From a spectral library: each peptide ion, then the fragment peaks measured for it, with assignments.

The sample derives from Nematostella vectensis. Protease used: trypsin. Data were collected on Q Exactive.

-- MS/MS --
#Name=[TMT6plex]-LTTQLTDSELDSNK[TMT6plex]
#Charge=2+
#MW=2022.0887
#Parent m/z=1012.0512
230.1693:100 = intact tag
577.3483:46 = y3
343.2529:34 = b1
1866.9678:26
376.2745:24 = y1
673.4055:21 = b4
1002.5632:20 = b7
140.0466:19
1021.5314:18 = y7
786.4894:15 = b5
444.2995:14 = b2
315.2581:14 = a1
176.1591:13
1865.9661:12
692.3745:10 = y4
545.3475:10 = b3
1237.6079:10 = y9
805.4575:9 = y5
990.5381:8
490.3171:8 = y2
1446.7504:8 = b11
1681.8430:8
1848.9500:8
188.1590:7
307.1042:6
887.5430:6 = b6
645.4111:6 = a4
1580.7977:5
158.1354:5
1136.5609:5 = y8
1350.6881:5 = y10
655.3952:5 = b4-H2O
266.0777:5
168.0651:4
1962.0535:4
1218.6362:4 = b9
369.2087:4
175.1185:4
1648.8132:4
100.1019:4
138.0542:4
325.1146:4
1089.5920:4 = b8
110.0712:4
562.3744:4
994.5450:4
1794.9242:4
400.2747:4
355.1940:4
758.4941:3 = a5
1003.0441:3 = p-H2O++
313.2437:3
1849.9189:3
1478.7439:3 = y11
517.3536:3 = a3
990.0331:3
248.1801:3
527.3377:3 = b3-H2O
289.0938:3
1680.8383:3 = y13
416.3062:3 = a2
645.3165:3
284.0888:3
1579.7893:3 = y12
501.3218:3
1461.7159:2 = y11-NH3
330.2692:2
629.3795:2
204.0863:2
229.1661:2
351.1992:2
182.0572:2
714.4708:2
985.5483:2
1331.7195:2 = b10
133.0425:2
101.0710:2 = Imm-Q
1864.9493:2
150.0545:2
1429.7269:2 = b11-NH3
402.2183:2
120.0805:2
1847.9456:2
544.2908:2
572.2873:2
136.0751:2
175.1556:2
513.2504:2
1665.8226:2
171.0753:2
559.3380:2 = y3-H2O
185.0913:1
166.0858:1
1118.5420:1 = y8-H2O
1200.6261:1 = b9-H2O
801.8953:1
997.5438:1
155.0812:1
958.5325:1
1663.8240:1 = y13-NH3
Estimated probability: 0.99

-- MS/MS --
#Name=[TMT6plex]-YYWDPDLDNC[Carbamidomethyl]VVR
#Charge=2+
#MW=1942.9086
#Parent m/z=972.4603
140.0464:100
1087.5153:98 = y9
230.1690:88 = intact tag
857.3983:74 = b4
647.3259:44 = y5
393.2315:43 = b1
875.4355:33 = y7
175.1182:33 = y1
307.1038:31
556.2937:27 = b2
355.1928:26
168.0646:21
365.2364:21 = a1
325.1139:17
266.0777:17
284.0877:16
110.0710:16
164.0463:15
376.2737:15
176.1588:14
182.0569:12
1069.4825:12 = b6
725.3336:11
136.0750:10 = Imm-Y
138.0542:10
742.3707:10 = b3
369.2078:10
188.1589:9
150.0541:9
120.0805:9
289.0928:8
528.2986:8 = a2
1202.5305:8 = y10
1785.7650:8
586.4083:7
204.0856:7
1297.5751:7 = b8
1551.6689:7 = y12
351.1974:6
133.0425:6 = Imm-C(cam)
337.1818:6
213.0857:5 = internal DP
1388.6036:5 = y11
156.0760:5
441.1950:5 = internal DPDL
186.0750:5
248.1792:5
590.1833:5
253.1276:4
716.3278:4
158.0916:4 = y1-NH3
531.2603:4
469.1561:4
101.0706:4
504.7663:4
714.3796:4 = a3
116.0703:4
513.2477:4
274.1856:4 = y2
630.2996:4 = y5-NH3
257.1594:4 = y2-NH3
158.1353:4
229.1659:4
100.1120:4
122.0363:4
112.0866:4 = Imm-R-NH3
387.1058:3
144.0648:3
555.2388:3 = internal PDLDN
838.4193:3
759.3894:3
326.1687:3 = internal PDL
1185.5062:3 = y10-NH3
405.1167:3
543.3356:3
533.2826:3 = y4
359.2112:3
197.1274:3
223.0356:3
274.1172:3
1149.5536:3
989.4996:3
963.9476:2 = p-NH3++
100.1033:2
990.4573:2 = y8
228.1323:2
870.4337:2
487.1658:2
235.1170:2
602.3679:2
505.3167:2
554.2728:2
373.2521:2 = y3
229.1851:2
1155.2958:2
587.2505:2
247.0836:2
572.1744:2
343.1244:2
410.1810:2
Estimated probability: 0.99

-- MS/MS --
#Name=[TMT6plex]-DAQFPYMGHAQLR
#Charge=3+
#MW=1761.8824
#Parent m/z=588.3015
544.2912:100 = b3
120.0806:91 = Imm-F
691.3585:66 = b4
681.3767:46 = y6
812.4167:40 = y7
110.0712:26 = Imm-H
1072.5320:24 = y9
487.2973:23 = y4
624.3555:23 = y5
975.4799:22 = y8
233.1277:21 = internal PY-CO
433.2593:20
416.2330:20 = b2
175.1184:19 = y1
663.3639:19 = a4
516.2965:13 = a3
104.0529:11 = Imm-M
951.4742:9 = b6
261.1224:9 = internal PY
345.1958:8 = b1
230.1694:7 = intact tag
195.0871:7 = internal GH
923.4800:6 = a6
416.2605:5 = y3
646.3384:5
136.0753:5 = Imm-Y
167.0922:5 = internal GH-CO
788.4110:5 = b5
543.2874:5
388.2381:5 = a2
326.1268:4 = internal MGH
248.1799:4
266.1240:4 = internal GHA
394.1819:4 = internal GHAQ
200.1023:4 = internal AQ
288.2019:4 = y2
158.0919:3 = y1-NH3
209.1024:3 = internal HA
674.3321:3
690.3571:3
271.1757:3 = y2-NH3
101.0710:3 = Imm-Q
397.1639:3 = internal MGHA
525.2227:3
795.3909:3 = y7-NH3
1139.5358:3 = b8
1174.7295:3
376.2748:2
507.2661:2
112.0868:2 = Imm-R-NH3
1275.6045:2
432.2630:2
586.2431:2 = internal PYMGH
178.0606:2
673.3135:2
116.0704:2
258.6518:2
470.2711:2 = y4-NH3
1003.4652:2
657.2773:2 = internal PYMGHA
785.3383:2
958.4500:1 = y8-NH3
560.2269:1
1219.6019:1 = y10
898.4225:1
607.3301:1 = y5-NH3
1082.5157:1 = b7
688.2844:1
381.2226:1
176.1589:1
399.2335:1 = y3-NH3
181.1078:1 = internal HA-CO
115.0865:1
647.3744:1
273.2108:1
319.1503:1
558.2462:1
1054.5176:1 = a7
624.8035:1
245.1274:1 = internal FP
217.1328:1 = internal FP-CO
415.2271:1
Estimated probability: 0.99